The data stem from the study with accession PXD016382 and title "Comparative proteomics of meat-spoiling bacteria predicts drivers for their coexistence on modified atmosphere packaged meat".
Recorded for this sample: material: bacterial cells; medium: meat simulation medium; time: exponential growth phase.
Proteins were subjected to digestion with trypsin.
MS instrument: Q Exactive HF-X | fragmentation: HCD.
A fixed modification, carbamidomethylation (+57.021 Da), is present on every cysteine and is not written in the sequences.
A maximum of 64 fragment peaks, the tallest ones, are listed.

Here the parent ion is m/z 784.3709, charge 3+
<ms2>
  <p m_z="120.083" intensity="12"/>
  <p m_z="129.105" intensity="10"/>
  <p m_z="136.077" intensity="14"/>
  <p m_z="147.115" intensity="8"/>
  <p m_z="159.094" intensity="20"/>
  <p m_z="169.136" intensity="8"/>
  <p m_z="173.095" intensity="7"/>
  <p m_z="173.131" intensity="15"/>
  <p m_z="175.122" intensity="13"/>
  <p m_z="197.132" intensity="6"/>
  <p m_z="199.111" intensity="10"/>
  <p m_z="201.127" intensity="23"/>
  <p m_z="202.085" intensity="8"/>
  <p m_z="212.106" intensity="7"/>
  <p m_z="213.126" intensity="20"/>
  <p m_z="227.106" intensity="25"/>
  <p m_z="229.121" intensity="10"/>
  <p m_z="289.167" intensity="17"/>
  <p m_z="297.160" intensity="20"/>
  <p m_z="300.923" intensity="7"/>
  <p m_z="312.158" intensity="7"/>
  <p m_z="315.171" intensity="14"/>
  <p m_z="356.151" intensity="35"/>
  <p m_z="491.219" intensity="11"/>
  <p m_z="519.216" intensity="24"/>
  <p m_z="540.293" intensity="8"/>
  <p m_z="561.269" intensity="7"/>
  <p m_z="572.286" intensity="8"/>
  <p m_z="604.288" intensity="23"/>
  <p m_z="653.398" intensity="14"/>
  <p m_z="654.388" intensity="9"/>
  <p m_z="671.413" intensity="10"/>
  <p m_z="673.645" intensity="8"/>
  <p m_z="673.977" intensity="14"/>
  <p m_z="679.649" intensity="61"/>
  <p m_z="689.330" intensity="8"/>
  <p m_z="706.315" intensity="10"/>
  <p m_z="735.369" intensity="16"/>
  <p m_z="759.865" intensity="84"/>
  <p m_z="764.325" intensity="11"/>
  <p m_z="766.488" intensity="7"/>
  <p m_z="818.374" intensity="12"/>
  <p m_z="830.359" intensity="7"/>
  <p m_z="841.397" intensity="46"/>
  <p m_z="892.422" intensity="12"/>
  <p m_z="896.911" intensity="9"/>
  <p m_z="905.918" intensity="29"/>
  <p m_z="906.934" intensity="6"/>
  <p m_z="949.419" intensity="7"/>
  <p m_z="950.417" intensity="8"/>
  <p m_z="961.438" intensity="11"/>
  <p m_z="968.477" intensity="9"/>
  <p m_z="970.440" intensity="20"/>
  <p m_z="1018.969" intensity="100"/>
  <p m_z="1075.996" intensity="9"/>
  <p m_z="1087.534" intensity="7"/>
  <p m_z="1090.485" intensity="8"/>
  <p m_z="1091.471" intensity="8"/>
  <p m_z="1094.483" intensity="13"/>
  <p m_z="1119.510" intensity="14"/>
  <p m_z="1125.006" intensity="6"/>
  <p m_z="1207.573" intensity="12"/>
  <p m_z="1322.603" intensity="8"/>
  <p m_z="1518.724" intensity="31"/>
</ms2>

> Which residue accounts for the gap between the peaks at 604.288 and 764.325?
gap=160.037; residue=cysteine (C) with carbamidomethylation; residue mass=160.031

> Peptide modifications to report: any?
No, there is none to report.

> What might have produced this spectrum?
ISNPEEYPVDLSDKCWENR
Match confidence: 99%
Competing matches: none found

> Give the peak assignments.
136.08  imm. Y
159.09  imm. W
169.14  int(PV-CO)
173.13  a2
175.12  y1
197.13  int(PV)
199.11  int(PE-CO)
201.13  b2
202.09  int(SN)
212.11  int(NP)
227.11  int(PE)
229.12  int(DL)
289.17  y2
297.16  b3-H2O
312.16  int(PVD)
315.17  b3
356.15  int(PEE)
519.22  int(PEEY)
604.29  y4
679.65  y16+++
759.87  y12++
764.33  y5
841.40  y13++
892.42  y6
896.91  y14-H2O++
905.92  y14++
961.44  y15-H2O++
970.44  y15++
1018.97  y16++
1076.00  y17++
1094.48  y8
1119.51  y18++
1207.57  y9
1322.60  y10
1518.72  y12
Apparently also in the isolation window: IGETHDGGAQMDWMEQEQER (3+, m/z 783.01): y4 561.27, y5 689.33, y6 818.37, y7 949.42